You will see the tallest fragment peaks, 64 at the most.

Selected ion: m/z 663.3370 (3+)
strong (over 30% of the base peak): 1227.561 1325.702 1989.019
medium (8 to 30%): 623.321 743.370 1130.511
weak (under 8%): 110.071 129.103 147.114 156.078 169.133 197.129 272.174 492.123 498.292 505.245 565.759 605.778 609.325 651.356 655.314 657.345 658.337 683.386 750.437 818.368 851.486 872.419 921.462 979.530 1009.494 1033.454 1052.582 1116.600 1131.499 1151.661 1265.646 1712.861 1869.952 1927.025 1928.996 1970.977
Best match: RPPNSVVTQHEPAGQNEK
How sure: high
Formula: C83H134N28O29
Monoisotopic mass: 1986.9872 Da
Intensity explained: 19%
Bond coverage: 8 of 17
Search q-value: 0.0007
Protein: Cytoskeleton-associated protein 2 (CKAP2, Q8WWK9)
Protein positions: 384-401
Neutral mass: 1986.989 Da
Peak labels: 110.071 Imm-H, 129.103 y1-H2O, 147.114 y1, 505.245 y9++, 623.321 b11++, 651.356 b6, 657.345 precursor-H2O+++, 743.370 y7, 750.437 b7, 851.486 b8, 872.419 y8, 921.462 b17++, 979.530 b9, 1009.494 y9, 1116.600 b10, 1712.861 b16

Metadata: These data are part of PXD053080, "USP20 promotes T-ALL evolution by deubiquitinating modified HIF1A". The biological material was derived from Homo sapiens. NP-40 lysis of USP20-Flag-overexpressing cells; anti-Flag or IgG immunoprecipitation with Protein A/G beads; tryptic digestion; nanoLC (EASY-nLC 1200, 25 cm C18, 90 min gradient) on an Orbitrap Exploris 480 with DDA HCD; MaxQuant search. The sample: material: cell lysate immunoprecipitate; genotype: USP20-Flag overexpression; treatment: control IgG pull-down. Cleavage enzyme: trypsin. The measurements were made on Orbitrap Exploris 480. Multiply charged fragments may be listed at their singly charged m/z, since the data were charge-deconvoluted.